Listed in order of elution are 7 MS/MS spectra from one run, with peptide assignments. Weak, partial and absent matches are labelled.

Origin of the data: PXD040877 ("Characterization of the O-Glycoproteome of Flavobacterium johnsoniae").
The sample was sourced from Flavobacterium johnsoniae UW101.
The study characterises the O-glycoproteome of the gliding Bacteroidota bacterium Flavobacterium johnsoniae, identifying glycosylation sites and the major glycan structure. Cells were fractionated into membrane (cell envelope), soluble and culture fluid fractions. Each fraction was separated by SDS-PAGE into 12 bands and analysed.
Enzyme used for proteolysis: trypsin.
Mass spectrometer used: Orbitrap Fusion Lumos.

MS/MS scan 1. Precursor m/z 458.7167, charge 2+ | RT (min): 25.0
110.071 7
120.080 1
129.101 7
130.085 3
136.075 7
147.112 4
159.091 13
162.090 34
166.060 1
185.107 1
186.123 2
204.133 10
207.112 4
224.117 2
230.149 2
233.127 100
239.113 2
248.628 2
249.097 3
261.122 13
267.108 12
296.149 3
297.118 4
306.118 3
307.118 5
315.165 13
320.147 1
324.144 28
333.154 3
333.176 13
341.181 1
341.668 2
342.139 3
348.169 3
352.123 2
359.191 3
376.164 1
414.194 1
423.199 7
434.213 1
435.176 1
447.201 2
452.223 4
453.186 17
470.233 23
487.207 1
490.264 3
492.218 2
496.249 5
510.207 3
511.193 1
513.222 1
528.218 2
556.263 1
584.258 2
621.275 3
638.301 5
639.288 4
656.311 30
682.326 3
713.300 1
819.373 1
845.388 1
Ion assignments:
| m/z | ion |
|---|---|
| 147.112 | y1 +K |
| 204.133 | y2 +G |
| 333.176 | y3 +E |
| 470.233 | y4 +H |
| 656.311 | y5 +W |
| 819.373 | y6 +Y |
| 261.122 | b2 +(+26)-AY |
| 447.201 | b3 +W |
| 584.258 | b4 +H |
| 713.300 | b5 +E |
| 129.101 | y1-H2O |
| 130.085 | y1-NH3 |
| 186.123 | y2-H2O |
| 315.165 | y3-H2O |
| 452.223 | y4-H2O |
| 638.301 | y5-H2O |
| 639.288 | y5-NH3 |
| 320.147 | y5-NH3++ |
| 233.127 | a2 |
| 556.263 | a4 |
| 239.113 | int. HE-CO |
| 249.097 | int. HE-H2O |
| 267.108 | int. HE |
| 296.149 | int. WH-CO |
| 324.144 | int. WH |
| 435.176 | int. WHE-H2O |
| 453.186 | int. WHE |
| 487.207 | int. YWH |
| 510.207 | int. WHEG |
| 110.071 | immonium H |
| 136.075 | immonium Y |
| 159.091 | immonium W |
Peptide matches:
- (+26)-AYWHEGK - likely, 75%

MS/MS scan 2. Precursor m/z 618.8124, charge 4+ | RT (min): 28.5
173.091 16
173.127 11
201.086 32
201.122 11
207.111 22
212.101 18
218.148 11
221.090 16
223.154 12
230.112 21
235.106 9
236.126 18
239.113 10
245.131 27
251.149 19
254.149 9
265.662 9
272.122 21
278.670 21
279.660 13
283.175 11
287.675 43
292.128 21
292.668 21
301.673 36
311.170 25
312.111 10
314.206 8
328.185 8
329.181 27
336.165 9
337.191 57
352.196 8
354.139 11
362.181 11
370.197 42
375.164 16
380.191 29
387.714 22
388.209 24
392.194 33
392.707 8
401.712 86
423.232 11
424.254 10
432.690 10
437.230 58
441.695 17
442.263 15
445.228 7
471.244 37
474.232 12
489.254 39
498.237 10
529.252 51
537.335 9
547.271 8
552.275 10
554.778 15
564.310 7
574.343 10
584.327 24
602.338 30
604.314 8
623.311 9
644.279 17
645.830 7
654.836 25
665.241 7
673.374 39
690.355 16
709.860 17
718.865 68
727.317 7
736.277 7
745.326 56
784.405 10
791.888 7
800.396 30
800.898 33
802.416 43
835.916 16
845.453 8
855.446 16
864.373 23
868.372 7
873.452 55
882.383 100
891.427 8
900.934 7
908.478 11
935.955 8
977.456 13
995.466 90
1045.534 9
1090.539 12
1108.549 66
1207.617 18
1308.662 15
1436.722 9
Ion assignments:
| m/z | ion |
|---|---|
| 218.148 | y2 +AK |
| 392.194 | y3 +C(pam) |
| 529.252 | y4 +H |
| 644.279 | y5 +D |
| 745.326 | y6 +T |
| 882.383 | y7 +H |
| 441.695 | y7++ |
| 995.466 | y8 +L |
| 498.237 | y8++ |
| 1108.549 | y9 +I |
| 554.778 | y9++ |
| 1207.617 | y10 +V |
| 604.314 | y10++ |
| 1308.662 | y11 +T |
| 654.836 | y11++ |
| 690.355 | y12++ +A |
| 1436.722 | y13 +G |
| 718.865 | y13++ |
| 800.396 | y14++ +Y |
| 835.916 | y15++ +A |
| 935.955 | y17++ +AE |
| 251.149 | b2 +HI |
| 388.209 | b3 +H |
| 489.254 | b4 +T |
| 245.131 | b4++ |
| 602.338 | b5 +L |
| 301.673 | b5++ |
| 673.374 | b6 +A |
| 337.191 | b6++ |
| 802.416 | b7 +E |
| 401.712 | b7++ |
| 873.452 | b8 +A |
| 437.230 | b8++ |
| 547.271 | b10++ +YG |
| 201.122 | y2-NH3 |
| 375.164 | y3-NH3 |
| 727.317 | y6-H2O |
| 864.373 | y7-H2O |
| 432.690 | y7-H2O++ |
| 977.456 | y8-H2O |
| 1090.539 | y9-H2O |
| 645.830 | y11-H2O++ |
| 709.860 | y13-H2O++ |
| 791.888 | y14-NH3++ |
| 891.427 | y16-H2O++ |
| 370.197 | b3-H2O |
| 471.244 | b4-H2O |
| 236.126 | b4-H2O++ |
| 584.327 | b5-H2O |
| 292.668 | b5-H2O++ |
| 328.185 | b6-H2O++ |
| 784.405 | b7-H2O |
| 392.707 | b7-H2O++ |
| 855.446 | b8-H2O |
| 223.154 | a2 |
| 574.343 | a5 |
| 845.453 | a8 |
| 173.091 | int. AT |
| 201.086 | int. AE |
| 207.111 | int. AY-CO |
| 212.101 | int. GAT-H2O |
| 221.090 | int. YG |
| 230.112 | int. GAT |
| 235.106 | int. AY |
| 239.113 | int. HT |
| 272.122 | int. AEA |
| 292.128 | int. AYG |
| 312.111 | int. HC(pam) |
| 314.206 | int. TVI |
| 329.181 | int. GATV |
| 352.196 | int. IHT |
| 354.139 | int. HTD |
| 423.232 | int. HTLA |
| 800.898 | y14++ isotope |
Peptide matches:
- HIHTLAEAYGATVILHTDHC(pam)AK - likely, 75%

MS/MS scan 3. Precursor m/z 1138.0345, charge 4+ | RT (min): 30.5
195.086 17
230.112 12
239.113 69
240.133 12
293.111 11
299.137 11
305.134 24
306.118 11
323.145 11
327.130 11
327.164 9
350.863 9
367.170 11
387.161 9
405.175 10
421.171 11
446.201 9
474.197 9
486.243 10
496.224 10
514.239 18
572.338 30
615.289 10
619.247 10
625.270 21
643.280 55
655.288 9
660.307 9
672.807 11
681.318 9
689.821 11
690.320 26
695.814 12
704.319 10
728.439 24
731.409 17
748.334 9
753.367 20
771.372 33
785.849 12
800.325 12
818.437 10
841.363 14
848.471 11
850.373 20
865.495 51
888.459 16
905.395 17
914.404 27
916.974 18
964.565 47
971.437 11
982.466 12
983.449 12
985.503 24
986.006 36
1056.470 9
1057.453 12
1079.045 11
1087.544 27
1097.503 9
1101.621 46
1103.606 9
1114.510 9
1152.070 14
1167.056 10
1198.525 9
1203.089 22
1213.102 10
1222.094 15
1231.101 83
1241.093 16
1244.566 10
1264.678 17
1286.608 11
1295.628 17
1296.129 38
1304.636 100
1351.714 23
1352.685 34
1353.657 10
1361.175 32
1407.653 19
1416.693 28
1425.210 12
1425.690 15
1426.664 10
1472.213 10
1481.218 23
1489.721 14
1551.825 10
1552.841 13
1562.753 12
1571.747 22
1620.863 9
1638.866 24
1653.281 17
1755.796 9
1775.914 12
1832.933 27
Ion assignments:
| m/z | ion |
|---|---|
| 572.338 | y5 |
| 728.439 | y6 +R |
| 865.495 | y7 +H |
| 964.565 | y8 +V |
| 1101.621 | y9 +H |
| 1264.678 | y10 +Y |
| 1351.714 | y11 +S |
| 1551.825 | y13 +SL |
| 1638.866 | y14 +S |
| 1775.914 | y15 +H |
| 888.459 | y15++ |
| 1832.933 | y16 +G |
| 916.974 | y16++ |
| 985.503 | y17++ +H |
| 1087.544 | y19++ +GF |
| 1152.070 | y20++ +E |
| 1231.101 | y22++ +GT |
| 1304.636 | y23++ +F |
| 1361.175 | y24++ +L |
| 1425.210 | y25++ +Q |
| 1489.721 | y26++ +E |
| 239.113 | b2 +HT |
| 367.170 | b3 +Q |
| 514.239 | b4 +F |
| 643.280 | b5 +E |
| 771.372 | b6 +K |
| 983.449 | b8 +PN(deam) |
| 1097.503 | b10 +GG |
| 1244.566 | b11 +F |
| 704.319 | b12++ +Y |
| 785.849 | b13++ +Y |
| 850.373 | b14++ +E |
| 914.404 | b15++ +Q |
| 848.471 | y7-NH3 |
| 1620.863 | y14-H2O |
| 1079.045 | y19-NH3++ |
| 1222.094 | y22-H2O++ |
| 1295.628 | y23-H2O++ |
| 1296.129 | y23-NH3++ |
| 1416.693 | y25-NH3++ |
| 1481.218 | y26-NH3++ |
| 1562.753 | y27-NH3++ |
| 496.224 | b4-H2O |
| 625.270 | b5-H2O |
| 753.367 | b6-H2O |
| 841.363 | b14-H2O++ |
| 905.395 | b15-H2O++ |
| 1114.510 | b19-H2O++ |
| 486.243 | a4 |
| 615.289 | a5 |
| 195.086 | int. HG |
| 230.112 | int. TQ |
| 293.111 | int. YE |
| 299.137 | int. YY-CO |
| 327.130 | int. YY |
| 327.164 | int. PTQ |
| 387.161 | int. QFE-H2O |
| 405.175 | int. QFE |
| 421.171 | int. YEQ |
| 474.197 | int. FYY |
| 986.006 | y17++ isotope |
| 1552.841 | y13 isotope |
Peptide matches:
- HTQFEKPN(deam)GGFYYEQLFGTEGFHGHSSLSYHVHRPTQVK picked at isotope +1 - very likely, 90%

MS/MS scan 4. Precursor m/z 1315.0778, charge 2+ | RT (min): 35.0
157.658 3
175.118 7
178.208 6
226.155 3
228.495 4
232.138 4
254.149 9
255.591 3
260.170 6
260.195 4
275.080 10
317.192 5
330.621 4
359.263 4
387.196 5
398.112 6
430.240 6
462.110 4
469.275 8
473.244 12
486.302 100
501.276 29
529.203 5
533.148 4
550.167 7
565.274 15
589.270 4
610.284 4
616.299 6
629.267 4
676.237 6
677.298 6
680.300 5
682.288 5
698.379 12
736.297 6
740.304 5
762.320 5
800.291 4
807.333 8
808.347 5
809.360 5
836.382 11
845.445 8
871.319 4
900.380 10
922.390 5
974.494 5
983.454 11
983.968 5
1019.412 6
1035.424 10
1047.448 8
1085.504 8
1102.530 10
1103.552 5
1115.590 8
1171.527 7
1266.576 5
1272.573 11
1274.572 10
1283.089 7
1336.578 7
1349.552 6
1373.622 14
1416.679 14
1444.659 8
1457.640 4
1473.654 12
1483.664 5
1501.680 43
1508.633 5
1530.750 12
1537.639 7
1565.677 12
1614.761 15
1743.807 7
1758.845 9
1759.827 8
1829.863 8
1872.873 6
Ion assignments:
| m/z | ion |
|---|---|
| 175.118 | y1 +R |
| 486.302 | y4 +PIT |
| 698.379 | y6 +PD |
| 845.445 | y7 +F |
| 974.494 | y8 +E |
| 1530.750 | y12 |
| 1758.845 | y14 +NN |
| 1829.863 | y15 +A |
| 983.968 | y16++ +H |
| 800.291 | b8 |
| 871.319 | b9 +A |
| 469.275 | y4-NH3 |
| 1085.504 | y9-NH3 |
| 1416.679 | y11-NH3 |
| 736.297 | b8-CH4SO |
| 807.333 | b9-CH4SO |
| 1035.424 | b11-CH4SO |
| 1283.089 | p-CH4SO++ |
Peptide matches:
- TGM(ox)GDGQHANNPW(diox)LQEFPDPITR - toss-up, 40%

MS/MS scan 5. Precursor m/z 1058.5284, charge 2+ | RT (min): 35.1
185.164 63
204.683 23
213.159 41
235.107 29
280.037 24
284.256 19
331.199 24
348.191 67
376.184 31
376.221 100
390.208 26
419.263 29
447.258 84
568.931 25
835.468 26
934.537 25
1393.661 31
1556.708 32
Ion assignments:
| m/z | ion |
|---|---|
| 835.468 | y7 |
| 934.537 | y8 +V |
| 1393.661 | y12 |
| 1556.708 | y13 +Y |
| 213.159 | b2 +VI |
| 376.221 | b3 +Y |
| 447.258 | b4 +A |
| 185.164 | a2 |
| 419.263 | a4 |
| 235.107 | int. YA |
| 348.191 | int. IYA |
Peptide matches:
- VIYAIYNDDDVLM(diox)NAVKK - long shot, 35%

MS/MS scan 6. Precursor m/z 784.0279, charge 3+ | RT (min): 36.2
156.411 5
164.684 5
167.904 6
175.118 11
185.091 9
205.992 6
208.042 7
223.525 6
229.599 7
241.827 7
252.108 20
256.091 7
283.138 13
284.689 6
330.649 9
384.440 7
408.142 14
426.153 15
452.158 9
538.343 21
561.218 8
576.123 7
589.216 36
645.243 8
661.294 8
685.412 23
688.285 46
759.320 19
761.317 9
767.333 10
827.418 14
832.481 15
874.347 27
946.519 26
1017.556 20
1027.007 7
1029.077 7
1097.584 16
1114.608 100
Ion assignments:
| m/z | ion |
|---|---|
| 175.118 | y1 +R |
| 538.343 | y4 +HLL |
| 685.412 | y5 +F |
| 832.481 | y6 +F |
| 946.519 | y7 +N |
| 1017.556 | y8 +A |
| 1114.608 | y9 +P |
| 426.153 | b3 +(carb)-HNM |
| 589.216 | b4 +Y |
| 688.285 | b5 +V |
| 759.320 | b6 +A |
| 874.347 | b7 +D |
| 1097.584 | y9-NH3 |
| 408.142 | b3-H2O |
| 561.218 | a4 |
| 283.138 | int. PAN |
Peptide matches:
- (carb)-HNMYVADC(cam)TTPANFFHLLR - very likely, 85%

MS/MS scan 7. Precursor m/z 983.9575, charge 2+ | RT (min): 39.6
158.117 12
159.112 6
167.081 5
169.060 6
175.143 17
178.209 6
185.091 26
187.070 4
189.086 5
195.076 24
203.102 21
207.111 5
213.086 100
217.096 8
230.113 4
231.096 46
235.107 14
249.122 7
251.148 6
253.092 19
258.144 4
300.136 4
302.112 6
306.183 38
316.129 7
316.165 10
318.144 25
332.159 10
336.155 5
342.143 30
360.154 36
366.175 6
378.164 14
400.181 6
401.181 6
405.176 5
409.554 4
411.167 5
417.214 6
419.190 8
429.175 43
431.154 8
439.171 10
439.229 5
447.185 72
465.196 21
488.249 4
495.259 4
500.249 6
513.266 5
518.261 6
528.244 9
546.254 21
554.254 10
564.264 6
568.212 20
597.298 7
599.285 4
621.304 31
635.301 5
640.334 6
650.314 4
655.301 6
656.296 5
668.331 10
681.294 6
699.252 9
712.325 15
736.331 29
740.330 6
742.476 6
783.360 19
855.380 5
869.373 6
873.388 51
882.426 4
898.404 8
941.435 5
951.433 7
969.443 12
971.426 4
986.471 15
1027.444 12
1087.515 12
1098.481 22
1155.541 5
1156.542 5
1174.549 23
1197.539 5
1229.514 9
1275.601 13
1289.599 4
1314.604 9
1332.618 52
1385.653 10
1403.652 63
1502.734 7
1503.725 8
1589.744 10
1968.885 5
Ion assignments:
| m/z | ion |
|---|---|
| 986.471 | y7 |
| 1087.515 | y8 +T |
| 1174.549 | y9 +S |
| 1275.601 | y10 +T |
| 1403.652 | y12 +AG |
| 1502.734 | y13 +V |
| 189.086 | b2 +ST |
| 336.155 | b3 +F |
| 465.196 | b4 +E |
| 564.264 | b5 +V |
| 635.301 | b6 +A |
| 1332.618 | b13 |
| 969.443 | y7-NH3 |
| 1156.542 | y9-H2O |
| 1385.653 | y12-H2O |
| 318.144 | b3-H2O |
| 447.185 | b4-H2O |
| 546.254 | b5-H2O |
| 1314.604 | b13-H2O |
| 230.113 | int. AGT |
| 360.154 | int. TFE-H2O |
| 378.164 | int. TFE |
| 401.181 | int. DWV |
| 439.171 | int. HDW |
Peptide matches:
- STFEVAGTSTVHDWVM(ox)R(me2) - likely, 65%
- STFEVAGTSTVHDW(ox)VMR(me2) - long shot, 15%
These differ only in where the modification sits.